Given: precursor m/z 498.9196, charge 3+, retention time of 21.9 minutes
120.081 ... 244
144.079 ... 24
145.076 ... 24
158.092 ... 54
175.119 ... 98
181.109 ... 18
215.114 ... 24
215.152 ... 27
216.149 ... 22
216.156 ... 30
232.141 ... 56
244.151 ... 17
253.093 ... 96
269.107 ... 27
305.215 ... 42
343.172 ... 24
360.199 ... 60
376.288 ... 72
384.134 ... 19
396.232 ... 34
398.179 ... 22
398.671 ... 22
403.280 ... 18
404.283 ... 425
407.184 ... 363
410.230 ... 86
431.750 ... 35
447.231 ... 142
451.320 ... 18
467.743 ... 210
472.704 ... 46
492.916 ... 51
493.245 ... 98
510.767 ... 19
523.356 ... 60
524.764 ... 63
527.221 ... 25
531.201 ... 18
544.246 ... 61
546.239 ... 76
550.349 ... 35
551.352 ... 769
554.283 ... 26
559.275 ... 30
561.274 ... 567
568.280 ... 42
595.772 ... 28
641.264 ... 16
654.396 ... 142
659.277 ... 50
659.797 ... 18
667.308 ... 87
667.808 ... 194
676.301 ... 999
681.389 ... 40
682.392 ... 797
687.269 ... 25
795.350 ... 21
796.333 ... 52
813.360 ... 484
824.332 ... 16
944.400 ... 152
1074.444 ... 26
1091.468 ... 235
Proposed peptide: [TMTpro]-VFMHDNSQGR [confident]
Molecular formula: C57[13C]7H100N18[15N]2O19S
Backbone bonds with an ion: 9 of 9
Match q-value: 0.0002
Species: Mus musculus
Observed mass: 1493.737 Da
Order taken from the database: none
Fragment ions: y1 (175.119); y2 (232.141); y3 (360.199); y4 (447.231); y5 (561.274); y6 (676.301); y7 (813.360); y7^2+ (407.184); y8 (944.400); y8^2+ (472.704); y9 (1091.468); y9^2+ (546.239); b1 (404.283); b2 (551.352); b3 (682.392); b4^2+ (410.230); b5^2+ (467.743); b6^2+ (524.764); b7^2+ (568.280); y1-NH3 (158.092); y2-NH3 (215.114); y3-NH3 (343.172); y5-NH3 (544.246); y6-NH3 (659.277); y7-H2O (795.350); y7-NH3 (796.333); y7-H2O^2+ (398.179); y7-NH3^2+ (398.671); y9-NH3 (1074.444); b7-H2O^2+ (559.275); a1 (376.288); a2 (523.356); a3 (654.396); p-H2O^3+ (492.916); p-NH3^3+ (493.245); internal HD (253.093); internal MH (269.107); internal MHD (384.134); internal FMHD (531.201); Imm-F (120.081); cleaved tag (305.215)

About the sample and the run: Sample species: Mus musculus. Sample details: extract: streptavidin-enriched biotinylated proteins; fraction: fraction 6. The proteins had been digested by trypsin. Spectra were acquired by HCD fragmentation.